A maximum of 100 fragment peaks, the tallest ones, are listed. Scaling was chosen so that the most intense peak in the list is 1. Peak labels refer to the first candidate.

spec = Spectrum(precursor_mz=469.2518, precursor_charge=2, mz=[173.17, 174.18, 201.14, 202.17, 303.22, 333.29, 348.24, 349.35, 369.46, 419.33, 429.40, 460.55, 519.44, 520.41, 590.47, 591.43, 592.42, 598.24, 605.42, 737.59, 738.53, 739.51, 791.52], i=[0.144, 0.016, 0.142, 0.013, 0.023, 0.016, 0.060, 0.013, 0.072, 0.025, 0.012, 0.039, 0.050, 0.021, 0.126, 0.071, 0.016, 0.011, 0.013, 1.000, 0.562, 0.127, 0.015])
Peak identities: y5 (737.59), y5 iso1 (738.53), a2 (173.17), b2 (201.14), y4 (590.47), y5^2 (369.46), b3 (348.24), y3 (519.44), precursor-H2O^2 (460.55), b4 (419.33), y3 iso1 (520.41), y2 (333.29), b6 (791.52), b5 (605.42)
Peptide call: SLFAWWK - 0.99
Elemental formula: C49H64N10O9
Mass error: +3.5 ppm
Intensity explained: 88%
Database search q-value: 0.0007
Measured neutral mass: 936.489 Da
Residues the ladder does not order: S1-L2

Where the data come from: The biological source of the sample is Selaginella moellendorffii. Sample conditions: run type: fraction series; material: green tissue; extract: native protein extract, size exclusion chromatography; fraction: SEC fraction 26. Cleaved with trypsin. Mass spectrometer used: Orbitrap Fusion Lumos. Fragment masses are of low resolution, good to about 0.5 m/z.